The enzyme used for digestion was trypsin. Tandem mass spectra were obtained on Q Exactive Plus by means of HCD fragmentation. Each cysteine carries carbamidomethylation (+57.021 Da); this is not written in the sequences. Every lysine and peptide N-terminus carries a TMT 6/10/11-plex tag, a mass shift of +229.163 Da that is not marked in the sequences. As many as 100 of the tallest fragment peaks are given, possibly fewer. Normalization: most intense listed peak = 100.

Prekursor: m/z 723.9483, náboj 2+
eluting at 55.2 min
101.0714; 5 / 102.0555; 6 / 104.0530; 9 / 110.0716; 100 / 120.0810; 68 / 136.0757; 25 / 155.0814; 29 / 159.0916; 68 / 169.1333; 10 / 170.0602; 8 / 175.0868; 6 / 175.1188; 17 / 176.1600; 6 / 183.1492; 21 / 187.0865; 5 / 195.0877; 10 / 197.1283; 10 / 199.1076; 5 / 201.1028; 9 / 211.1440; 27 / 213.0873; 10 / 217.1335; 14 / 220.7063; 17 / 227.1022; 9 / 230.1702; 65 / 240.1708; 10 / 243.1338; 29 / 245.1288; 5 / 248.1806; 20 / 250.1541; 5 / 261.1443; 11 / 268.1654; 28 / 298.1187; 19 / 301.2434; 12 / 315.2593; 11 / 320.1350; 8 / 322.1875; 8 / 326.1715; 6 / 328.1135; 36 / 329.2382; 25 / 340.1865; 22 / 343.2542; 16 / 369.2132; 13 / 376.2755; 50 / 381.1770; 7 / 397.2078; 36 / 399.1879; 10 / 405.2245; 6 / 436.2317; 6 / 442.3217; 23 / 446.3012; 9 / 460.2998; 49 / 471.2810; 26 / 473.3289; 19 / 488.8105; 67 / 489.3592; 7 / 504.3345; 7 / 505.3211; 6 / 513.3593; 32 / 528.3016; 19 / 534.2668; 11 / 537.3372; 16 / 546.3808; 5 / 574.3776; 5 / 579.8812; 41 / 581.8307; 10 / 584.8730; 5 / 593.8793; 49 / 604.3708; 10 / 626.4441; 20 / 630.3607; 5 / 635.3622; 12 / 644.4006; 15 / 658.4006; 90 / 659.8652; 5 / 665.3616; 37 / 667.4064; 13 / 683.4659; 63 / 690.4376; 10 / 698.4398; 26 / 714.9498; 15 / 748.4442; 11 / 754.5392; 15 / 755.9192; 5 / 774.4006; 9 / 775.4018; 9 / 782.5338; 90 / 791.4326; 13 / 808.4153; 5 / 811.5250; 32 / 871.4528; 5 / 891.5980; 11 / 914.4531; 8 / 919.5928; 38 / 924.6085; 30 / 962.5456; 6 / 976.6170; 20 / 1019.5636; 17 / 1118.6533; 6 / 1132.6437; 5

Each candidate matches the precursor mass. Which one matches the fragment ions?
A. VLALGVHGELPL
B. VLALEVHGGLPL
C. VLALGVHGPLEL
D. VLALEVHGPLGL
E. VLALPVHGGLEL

VLALGVHGPLEL (C).

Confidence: confident
Fragment ions: 102.0555 -> imm. E, 110.0716 -> imm. H, 155.0814 -> internal GP, 183.1492 -> internal PL-CO, 195.0877 -> internal HG, 211.1440 -> internal PL, 230.1702 -> cleaved tag, 243.1338 -> y(2)-H2O, 261.1443 -> y(2), 268.1654 -> internal GPL, 301.2434 -> a(1), 329.2382 -> b(1), 340.1865 -> internal PLE, 397.2078 -> internal GPLE, 405.2245 -> internal HGPL, 442.3217 -> b(2), 460.2998 -> b(7)²⁺, 471.2810 -> y(4), 488.8105 -> b(8)²⁺, 513.3593 -> b(3), 528.3016 -> y(5), 537.3372 -> b(9)²⁺, 584.8730 -> b(10)-H2O²⁺, 593.8793 -> b(10)²⁺, 626.4441 -> b(4), 658.4006 -> b(11)²⁺, 665.3616 -> y(6), 683.4659 -> b(5), 754.5392 -> a(6), 782.5338 -> b(6), 891.5980 -> a(7), 919.5928 -> b(7), 976.6170 -> b(8), 1118.6533 -> y(11)